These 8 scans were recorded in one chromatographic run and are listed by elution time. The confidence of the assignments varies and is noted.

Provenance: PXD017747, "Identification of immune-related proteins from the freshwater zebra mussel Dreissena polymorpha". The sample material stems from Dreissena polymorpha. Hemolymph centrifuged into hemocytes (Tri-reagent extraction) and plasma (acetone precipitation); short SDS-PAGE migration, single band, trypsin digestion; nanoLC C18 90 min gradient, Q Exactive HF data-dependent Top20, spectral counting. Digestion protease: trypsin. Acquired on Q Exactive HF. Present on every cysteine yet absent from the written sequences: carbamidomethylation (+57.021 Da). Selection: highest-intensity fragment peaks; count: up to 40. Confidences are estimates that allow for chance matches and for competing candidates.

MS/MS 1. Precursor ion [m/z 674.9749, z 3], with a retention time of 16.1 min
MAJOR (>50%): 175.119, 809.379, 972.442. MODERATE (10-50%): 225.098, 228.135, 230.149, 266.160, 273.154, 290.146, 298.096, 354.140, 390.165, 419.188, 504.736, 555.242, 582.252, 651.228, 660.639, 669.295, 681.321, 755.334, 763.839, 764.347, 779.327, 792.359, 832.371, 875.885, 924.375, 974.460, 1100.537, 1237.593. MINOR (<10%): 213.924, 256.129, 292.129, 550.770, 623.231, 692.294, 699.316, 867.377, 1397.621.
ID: TK(carb)SHECHKYQVYEDR [moderate]; else (carb)-TKSHECHKYQVYEDR [very low]
The site of the modification is ambiguous.
Ion assignments, taking the likeliest candidate: {"972.442": "y7", "175.119": "y1", "809.379": "y6", "681.321": "y5", "582.252": "y4", "875.885": "y13++", "290.146": "y2", "1100.537": "y8", "225.098": "SH internal", "832.371": "y12++", "792.359": "y6-NH3", "354.140": "SHE internal", "764.347": "y11++ isotope", "228.135": "QV internal", "298.096": "CH internal", "1237.593": "y9", "669.295": "p-NH3+++", "419.188": "y3", "763.839": "y11++", "273.154": "b2", "266.160": "HK internal", "256.129": "b2-NH3", "1397.621": "y10", "292.129": "YQ internal", "550.770": "y8++", "699.316": "y10++"}

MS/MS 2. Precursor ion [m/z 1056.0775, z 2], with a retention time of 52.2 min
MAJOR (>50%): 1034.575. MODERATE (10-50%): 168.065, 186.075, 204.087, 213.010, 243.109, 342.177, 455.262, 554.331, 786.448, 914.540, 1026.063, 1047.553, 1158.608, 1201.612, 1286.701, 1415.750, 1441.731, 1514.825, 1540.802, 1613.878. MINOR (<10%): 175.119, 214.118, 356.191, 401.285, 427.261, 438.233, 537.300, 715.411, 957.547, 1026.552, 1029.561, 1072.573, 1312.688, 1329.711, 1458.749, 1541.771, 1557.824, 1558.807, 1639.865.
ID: VNQLVVEK(carb)EDKANAELLR [moderate]; else VNQLVVEKEDK(carb)ANAELLR [very low]
The site of the modification is ambiguous.
Ion assignments, taking the likeliest candidate: {"342.177": "b3", "455.262": "b4", "1047.553": "p-NH3++", "554.331": "b5", "1540.802": "y13-NH3", "1158.608": "y10", "1441.731": "y12-NH3", "914.540": "y8", "243.109": "NQ internal", "786.448": "y7", "175.119": "y1", "1312.688": "y11-NH3", "1639.865": "y14-NH3", "1458.749": "y12", "401.285": "y3", "1029.561": "y9", "438.233": "b4-NH3", "214.118": "b2", "356.191": "NQL internal", "537.300": "b5-NH3", "1557.824": "y13", "715.411": "y6", "1329.711": "y11"}

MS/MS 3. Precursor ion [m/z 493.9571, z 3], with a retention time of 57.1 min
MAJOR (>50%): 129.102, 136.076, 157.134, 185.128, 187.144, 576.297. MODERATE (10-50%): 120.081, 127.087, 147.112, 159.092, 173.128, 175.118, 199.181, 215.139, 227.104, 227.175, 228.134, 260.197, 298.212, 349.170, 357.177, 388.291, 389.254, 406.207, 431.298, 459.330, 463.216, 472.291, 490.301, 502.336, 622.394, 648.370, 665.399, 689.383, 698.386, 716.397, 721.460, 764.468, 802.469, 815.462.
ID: KFLTPEVYAK(carb)LK [high]
Ion assignments: {"136.076": "immonium Y", "129.102": "y1-H2O", "490.301": "b4", "665.399": "y5", "716.397": "b6", "472.291": "b4-H2O", "502.336": "y4", "260.197": "y2", "147.112": "y1", "120.081": "immonium F", "463.216": "EVYA internal", "406.207": "YAK(carb) internal", "431.298": "y3", "648.370": "y5-NH3", "764.468": "y6", "698.386": "b6-H2O", "389.254": "b3", "815.462": "b7"}

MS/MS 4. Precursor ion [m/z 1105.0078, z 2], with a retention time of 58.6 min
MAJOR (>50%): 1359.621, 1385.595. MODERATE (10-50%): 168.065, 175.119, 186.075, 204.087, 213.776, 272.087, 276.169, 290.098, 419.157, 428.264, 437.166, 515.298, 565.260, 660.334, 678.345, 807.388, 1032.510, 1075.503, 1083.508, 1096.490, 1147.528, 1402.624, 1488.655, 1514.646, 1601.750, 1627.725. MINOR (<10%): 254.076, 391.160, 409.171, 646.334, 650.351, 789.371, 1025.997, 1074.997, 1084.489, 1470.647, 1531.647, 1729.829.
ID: not identified

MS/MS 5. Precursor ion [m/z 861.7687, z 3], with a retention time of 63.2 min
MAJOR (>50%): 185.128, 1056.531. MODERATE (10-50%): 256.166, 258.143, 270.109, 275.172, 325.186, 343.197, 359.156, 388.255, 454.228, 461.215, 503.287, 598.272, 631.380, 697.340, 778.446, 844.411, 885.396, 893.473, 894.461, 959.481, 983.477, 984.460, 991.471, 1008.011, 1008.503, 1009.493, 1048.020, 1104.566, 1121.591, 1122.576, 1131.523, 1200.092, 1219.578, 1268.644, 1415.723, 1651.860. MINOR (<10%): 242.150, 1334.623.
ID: AIASSM(ox)REELSPIIDTYKE(co2)EIK [very low]; else AIASSM(ox)REELSPIIDTYKEE(co2)IK [very low]; else AIASSM(ox)REE(co2)LSPIIDTYKEEIK [very low]; else AIASSM(ox)RE(co2)ELSPIIDTYKEEIK [very low]
The site of the modification is ambiguous.
Ion assignments, taking the likeliest candidate: {"185.128": "b2", "256.166": "b3", "1200.092": "y20++", "325.186": "b4-H2O", "343.197": "b4"}

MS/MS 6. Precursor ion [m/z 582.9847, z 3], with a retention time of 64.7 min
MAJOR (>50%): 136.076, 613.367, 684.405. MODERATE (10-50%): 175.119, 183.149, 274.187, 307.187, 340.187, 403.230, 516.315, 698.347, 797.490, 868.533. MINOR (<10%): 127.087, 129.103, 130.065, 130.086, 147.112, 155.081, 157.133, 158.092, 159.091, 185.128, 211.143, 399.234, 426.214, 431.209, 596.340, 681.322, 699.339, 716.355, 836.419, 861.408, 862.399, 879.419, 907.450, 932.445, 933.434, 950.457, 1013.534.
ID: LGGK(carb)SETYAIAPIEVR [moderate]; else (carb)-LGGKSETYAIAPIEVR [very low]
The site of the modification is ambiguous.
Ion assignments, taking the likeliest candidate: {"613.367": "y5", "136.076": "immonium Y", "684.405": "y6", "274.187": "y2", "307.187": "y5++", "797.490": "y7", "175.119": "y1", "403.230": "y3", "516.315": "y4", "183.149": "PI-CO internal", "868.533": "y8", "340.187": "PIE internal", "698.347": "b7-H2O", "950.457": "b9", "211.143": "PI internal", "716.355": "b7", "933.434": "b9-NH3", "932.445": "b9-H2O", "157.133": "AI-CO internal", "879.419": "b8", "596.340": "y5-NH3", "862.399": "b8-NH3", "158.092": "y1-NH3", "185.128": "AI internal", "861.408": "b8-H2O", "431.209": "b8-H2O++", "399.234": "b4"}

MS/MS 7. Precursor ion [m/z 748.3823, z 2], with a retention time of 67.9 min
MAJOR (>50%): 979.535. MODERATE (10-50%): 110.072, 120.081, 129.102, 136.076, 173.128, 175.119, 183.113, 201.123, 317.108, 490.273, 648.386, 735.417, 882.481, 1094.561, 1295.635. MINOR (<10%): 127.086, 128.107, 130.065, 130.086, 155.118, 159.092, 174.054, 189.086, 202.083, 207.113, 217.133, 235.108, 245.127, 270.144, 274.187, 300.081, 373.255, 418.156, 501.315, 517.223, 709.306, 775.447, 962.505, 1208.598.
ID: none found

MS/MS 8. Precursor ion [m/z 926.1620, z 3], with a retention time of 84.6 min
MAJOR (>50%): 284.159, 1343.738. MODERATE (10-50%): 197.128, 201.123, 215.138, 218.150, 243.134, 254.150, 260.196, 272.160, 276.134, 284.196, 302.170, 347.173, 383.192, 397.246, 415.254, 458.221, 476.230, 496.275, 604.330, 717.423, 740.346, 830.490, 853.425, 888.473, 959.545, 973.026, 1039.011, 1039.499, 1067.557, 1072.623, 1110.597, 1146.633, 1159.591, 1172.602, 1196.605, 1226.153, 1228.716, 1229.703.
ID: LGLTEFQAVTAM(ox)K(fo)NGVLEIIKEEAK [very low]; else LGLTEFQAVT(fo)AM(ox)KNGVLEIIKEEAK [very low]
The site of the modification is ambiguous.
Ion assignments, taking the likeliest candidate: {"1228.716": "y11", "604.330": "y5", "1072.623": "y9", "201.123": "y2-NH3", "717.423": "y6", "476.230": "y4", "959.545": "y8", "254.150": "GLT-H2O internal", "1196.605": "y21++", "272.160": "GLT internal", "496.275": "b5-H2O", "888.473": "y24+++", "830.490": "y7", "218.150": "y2", "347.173": "FQA internal", "284.196": "b3", "458.221": "y4-H2O"}